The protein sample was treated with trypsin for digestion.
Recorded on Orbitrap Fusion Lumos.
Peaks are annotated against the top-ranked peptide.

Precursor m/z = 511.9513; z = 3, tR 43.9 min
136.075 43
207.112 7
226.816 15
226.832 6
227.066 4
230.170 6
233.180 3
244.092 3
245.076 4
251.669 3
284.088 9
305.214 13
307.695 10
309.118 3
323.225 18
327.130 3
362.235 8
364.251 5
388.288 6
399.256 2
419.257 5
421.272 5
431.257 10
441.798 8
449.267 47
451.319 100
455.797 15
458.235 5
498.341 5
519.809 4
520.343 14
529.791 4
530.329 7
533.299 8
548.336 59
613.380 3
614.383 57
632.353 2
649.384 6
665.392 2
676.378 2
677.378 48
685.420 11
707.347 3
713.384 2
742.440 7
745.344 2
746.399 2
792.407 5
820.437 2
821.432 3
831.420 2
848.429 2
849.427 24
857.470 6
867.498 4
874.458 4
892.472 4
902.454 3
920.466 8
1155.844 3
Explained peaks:
| m/z | ion |
|---|---|
| 451.319 | y1 |
| 548.336 | b3 |
| 614.383 | y2 |
| 677.378 | b4 |
| 449.267 | b2 |
| 136.075 | imm. Y |
| 849.427 | b6 |
| 520.343 | a3 |
| 305.214 | whole tag |
| 685.420 | y3 |
| 431.257 | b2-H2O |
| 307.695 | y2++ |
| 920.466 | b7 |
| 362.235 | b1 |
| 742.440 | y4 |
| 530.329 | b3-H2O |
| 649.384 | a4 |
| 857.470 | y5 |
| 421.272 | a2 |
| 792.407 | b5 |
| 245.076 | int(EN(deam)) |
| 892.472 | a7 |
| 227.066 | int(EN(deam)-H2O) |
| 244.092 | int(N(deam)GA) |
| 821.432 | a6 |
| 902.454 | b7-H2O |
| 831.420 | b6-H2O |
Putative peptide: (tmtpro)-GSVEN(deam)GAYK(tmtpro) 99%
Modifications: a TMTpro tag on the N-terminus, deamidation on N5 and a TMTpro tag on K9; Elemental formula: C55[13C]14H110N12[15N]4O22; Monoisotopic mass: 1532.8332 Da; Matched intensity: 75%; Cleavages seen: 8 of 8; Neutral mass: 1532.832 Da; Residues whose order the peaks leave open: none